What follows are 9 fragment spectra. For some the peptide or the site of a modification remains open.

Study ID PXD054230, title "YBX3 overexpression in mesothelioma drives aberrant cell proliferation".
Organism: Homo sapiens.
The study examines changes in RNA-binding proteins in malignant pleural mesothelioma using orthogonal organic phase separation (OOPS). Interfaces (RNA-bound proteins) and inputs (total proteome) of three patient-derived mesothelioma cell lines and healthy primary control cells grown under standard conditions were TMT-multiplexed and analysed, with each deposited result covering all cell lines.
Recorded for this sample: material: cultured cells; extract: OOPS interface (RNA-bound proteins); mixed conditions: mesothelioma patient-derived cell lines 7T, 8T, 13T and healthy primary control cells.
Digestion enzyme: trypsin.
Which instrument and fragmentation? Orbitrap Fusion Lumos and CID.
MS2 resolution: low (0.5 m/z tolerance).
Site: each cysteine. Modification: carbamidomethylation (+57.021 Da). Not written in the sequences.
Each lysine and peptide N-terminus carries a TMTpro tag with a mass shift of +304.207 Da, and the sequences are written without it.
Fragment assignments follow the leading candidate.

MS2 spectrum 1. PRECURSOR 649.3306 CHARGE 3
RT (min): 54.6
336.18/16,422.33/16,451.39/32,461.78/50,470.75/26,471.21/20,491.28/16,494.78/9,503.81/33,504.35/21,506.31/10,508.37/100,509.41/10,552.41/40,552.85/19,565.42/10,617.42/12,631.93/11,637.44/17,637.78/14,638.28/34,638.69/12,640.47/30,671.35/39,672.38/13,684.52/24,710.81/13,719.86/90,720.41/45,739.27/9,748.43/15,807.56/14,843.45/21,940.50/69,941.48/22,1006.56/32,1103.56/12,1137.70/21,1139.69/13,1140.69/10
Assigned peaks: 451.39 = y1+, 508.37 = y2+, 671.35 = y3+, 843.45 = y5+, 422.33 = y5++, 1006.56 = y6+, 503.81 = y6++, 940.50 = b6+, 470.75 = b6++, 1103.56 = b7+, 552.41 = b7++, 638.28 = b9++, 719.86 = b10++, 748.43 = b11++, 491.28 = y2-NH3+, 461.78 = b6-H2O++, 710.81 = b10-H2O++, 509.41 = y2+ M+1, 672.38 = y3+ M+1, 941.48 = b6+ M+1
Best hit: SSCTTVYN[Deamidated]GYGK (prob. 90%)
Precursor mass error: -2.5 ppm

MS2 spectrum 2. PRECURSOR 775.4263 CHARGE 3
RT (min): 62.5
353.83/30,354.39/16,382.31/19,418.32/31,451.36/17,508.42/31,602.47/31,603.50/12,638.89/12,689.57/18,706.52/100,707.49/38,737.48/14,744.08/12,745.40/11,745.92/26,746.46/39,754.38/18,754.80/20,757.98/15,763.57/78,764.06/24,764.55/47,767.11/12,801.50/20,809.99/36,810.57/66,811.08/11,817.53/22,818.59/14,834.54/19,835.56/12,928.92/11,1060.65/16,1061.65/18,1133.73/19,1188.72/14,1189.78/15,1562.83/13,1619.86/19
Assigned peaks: 451.36 = y1+, 508.42 = y2+, 706.52 = y4+, 353.83 = y4++, 763.57 = y5+, 382.31 = y5++, 834.54 = y6+, 754.80 = y13++, 418.32 = b1+, 602.47 = b3+, 689.57 = b4+, 817.53 = b5+, 1060.65 = b7+, 1188.72 = b8+, 809.99 = b14++, 603.50 = b3+ M+1, 707.49 = y4+ M+1, 835.56 = y6+ M+1
Best hit: LALSQN[Deamidated]QQSSGAAGPTGK (prob. 65%) or LALSQNQ[Deamidated]QSSGAAGPTGK (prob. 20%) or LALSQ[Deamidated]NQQSSGAAGPTGK (prob. 5%)
Same sequence; the site is what is uncertain.

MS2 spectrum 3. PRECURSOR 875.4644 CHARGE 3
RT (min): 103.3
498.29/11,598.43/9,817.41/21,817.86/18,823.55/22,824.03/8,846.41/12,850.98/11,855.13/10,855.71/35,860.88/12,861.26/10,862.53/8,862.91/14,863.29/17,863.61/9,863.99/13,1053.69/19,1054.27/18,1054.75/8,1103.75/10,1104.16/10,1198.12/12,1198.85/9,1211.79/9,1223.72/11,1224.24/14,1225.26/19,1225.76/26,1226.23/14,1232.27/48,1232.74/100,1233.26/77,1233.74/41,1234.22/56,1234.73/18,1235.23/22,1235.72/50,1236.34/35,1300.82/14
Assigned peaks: 598.43 = y2+, 1103.75 = y17++, 850.98 = b14++
Best hit: NTFAEVTGLSPGVTYYFK, carrying a sodium ion in place of a proton (+21.982 Da) at an undetermined site (prob. 25%) or anything else (prob. 75%)

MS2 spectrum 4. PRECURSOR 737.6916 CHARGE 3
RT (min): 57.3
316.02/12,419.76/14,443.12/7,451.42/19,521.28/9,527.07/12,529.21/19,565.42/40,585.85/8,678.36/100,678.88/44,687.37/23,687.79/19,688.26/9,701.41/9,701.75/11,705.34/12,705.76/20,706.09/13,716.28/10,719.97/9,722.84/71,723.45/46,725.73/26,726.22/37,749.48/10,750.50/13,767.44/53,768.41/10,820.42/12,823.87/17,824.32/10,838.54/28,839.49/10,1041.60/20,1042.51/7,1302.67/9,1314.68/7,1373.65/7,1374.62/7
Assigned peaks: 451.42 = y1+, 565.42 = y2+, 767.44 = y4+, 838.54 = y5+, 419.76 = y5++, 585.85 = y8++, 1041.60 = b6+, 521.28 = b6++, 1302.67 = b8+, 1373.65 = b9+, 687.37 = b9++, 722.84 = b10++, 823.87 = b12++, 749.48 = y4-H2O+, 750.50 = y4-NH3+, 678.36 = b9-H2O++, 768.41 = y4+ M+1, 839.49 = y5+ M+1, 1042.51 = b6+ M+1, 1374.62 = b9+ M+1
Best hit: GQYCDICTAAN[Deamidated]SNK (prob. 85%) or anything else (prob. 15%)
Precursor mass error: -2.9 ppm
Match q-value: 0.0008

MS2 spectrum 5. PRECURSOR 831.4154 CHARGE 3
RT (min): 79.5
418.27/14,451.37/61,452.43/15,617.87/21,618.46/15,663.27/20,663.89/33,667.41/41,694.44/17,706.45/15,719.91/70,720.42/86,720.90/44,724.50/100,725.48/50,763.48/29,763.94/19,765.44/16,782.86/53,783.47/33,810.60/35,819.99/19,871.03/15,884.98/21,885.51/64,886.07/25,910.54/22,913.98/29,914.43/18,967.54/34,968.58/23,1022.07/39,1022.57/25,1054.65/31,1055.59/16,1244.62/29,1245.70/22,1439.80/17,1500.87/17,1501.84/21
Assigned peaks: 451.37 = y1+, 667.41 = y3+, 724.50 = y4+, 910.54 = y5+, 967.54 = y6+, 1054.65 = y7+, 694.44 = b4+, 765.44 = b5+, 663.27 = b10++, 719.91 = b11++, 763.48 = b12++, 884.98 = b14++, 706.45 = y4-H2O+, 782.86 = b13-H2O++, 452.43 = y1+ M+1, 725.48 = y4+ M+1, 968.58 = y6+ M+1, 1055.59 = y7+ M+1
Best hit: SCAAAGTECLISGWGN[Deamidated]TK (prob. 95%)
Precursor mass error: -3.6 ppm
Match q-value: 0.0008

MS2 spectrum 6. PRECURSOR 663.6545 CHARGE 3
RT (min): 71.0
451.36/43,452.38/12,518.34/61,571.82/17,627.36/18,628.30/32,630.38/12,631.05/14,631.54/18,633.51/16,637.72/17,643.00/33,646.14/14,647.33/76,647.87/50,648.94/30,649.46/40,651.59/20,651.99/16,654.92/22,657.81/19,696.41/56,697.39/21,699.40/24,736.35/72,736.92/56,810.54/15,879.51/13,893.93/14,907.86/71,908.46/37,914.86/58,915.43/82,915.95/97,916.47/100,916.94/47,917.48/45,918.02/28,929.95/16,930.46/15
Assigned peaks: 518.34 = y4+, 647.33 = y10++, 696.41 = b3+, 810.54 = b4+, 736.35 = b9++, 907.86 = b12++, 657.81 = precursor-H2O+++, 697.39 = b3+ M+1
Best hit: VYENYPTYDLTER with a sodium ion in place of a proton (+21.982 Da); the site is not settled (prob. 40%) or anything else (prob. 60%)

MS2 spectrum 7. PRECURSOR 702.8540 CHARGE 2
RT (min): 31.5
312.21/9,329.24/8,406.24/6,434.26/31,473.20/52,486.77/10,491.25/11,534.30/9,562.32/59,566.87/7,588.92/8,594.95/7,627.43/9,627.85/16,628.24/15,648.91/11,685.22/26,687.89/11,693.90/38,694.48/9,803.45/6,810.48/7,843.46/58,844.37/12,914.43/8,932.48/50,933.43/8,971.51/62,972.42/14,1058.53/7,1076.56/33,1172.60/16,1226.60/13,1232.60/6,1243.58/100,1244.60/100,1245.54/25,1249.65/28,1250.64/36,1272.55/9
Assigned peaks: 329.24 = y3+, 473.20 = y5+, 843.46 = y9+, 971.51 = y11+, 434.26 = b1+, 491.25 = b2+, 562.32 = b3+, 803.45 = b6+, 932.48 = b7+, 1076.56 = b9+, 312.21 = y3-NH3+, 1058.53 = b9-H2O+, 406.24 = a1+, 534.30 = a3+, 693.90 = precursor-H2O++, 844.37 = y9+ M+1, 933.43 = b7+ M+1, 972.42 = y11+ M+1
Best hit: EGAP[Oxidation]GAEGSPGR (prob. 70%) or anything else (prob. 30%)

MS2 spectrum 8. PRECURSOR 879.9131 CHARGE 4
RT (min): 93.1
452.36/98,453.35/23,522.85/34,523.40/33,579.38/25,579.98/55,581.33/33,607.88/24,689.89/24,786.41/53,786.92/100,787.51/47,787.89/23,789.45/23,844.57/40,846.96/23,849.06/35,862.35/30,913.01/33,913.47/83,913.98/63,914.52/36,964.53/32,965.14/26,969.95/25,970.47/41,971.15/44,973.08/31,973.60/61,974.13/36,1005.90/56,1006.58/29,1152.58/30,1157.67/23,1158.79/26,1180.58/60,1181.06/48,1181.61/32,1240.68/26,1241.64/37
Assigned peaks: 581.33 = y5+, 786.41 = y15++, 913.01 = y18++, 969.95 = y19++, 1005.90 = y20++, 452.36 = b1+, 1157.67 = b10+, 579.38 = b10++, 607.88 = b11++, 789.45 = b14++, 973.08 = b18++, 453.35 = b1+ M+1
Best hit: FPPLGGGGGIGYEANPGVPPATMSGSMMGSDM[Oxidation]R as its M+1 isotope (prob. 40%) or FPPLGGGGGIGYEAN[Deamidated]PGVPPATM[Oxidation]SGSMMGSDMR (prob. 5%) or FPPLGGGGGIGYEAN[Deamidated]PGVPPATMSGSMMGSDM[Oxidation]R (prob. 5%) or anything else (prob. 50%)

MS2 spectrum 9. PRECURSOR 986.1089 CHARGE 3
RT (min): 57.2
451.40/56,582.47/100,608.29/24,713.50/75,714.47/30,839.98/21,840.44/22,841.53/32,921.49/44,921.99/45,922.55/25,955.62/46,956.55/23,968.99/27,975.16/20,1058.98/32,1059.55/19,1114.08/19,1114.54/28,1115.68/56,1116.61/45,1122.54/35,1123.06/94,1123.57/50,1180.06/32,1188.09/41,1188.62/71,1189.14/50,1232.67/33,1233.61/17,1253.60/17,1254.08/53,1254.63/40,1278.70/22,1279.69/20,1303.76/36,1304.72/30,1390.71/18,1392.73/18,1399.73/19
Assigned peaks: 451.40 = y1+, 582.47 = y2+, 713.50 = y3+, 841.53 = y4+, 955.62 = y5+, 1115.68 = y6+, 1278.70 = y7+, 1392.73 = y8+, 1232.67 = b9+, 1303.76 = b10+, 1390.71 = b11+, 839.98 = b14++, 921.49 = b15++, 1122.54 = b18++, 1188.09 = b19++, 1253.60 = b20++, 714.47 = y3+ M+1, 1116.61 = y6+ M+1, 1233.61 = b9+ M+1, 1279.69 = y7+ M+1, 1304.72 = b10+ M+1
Best hit: Q[Ammonia-loss]HMDSSTSAASSSNYCNQMMK (prob. 60%) or anything else (prob. 40%)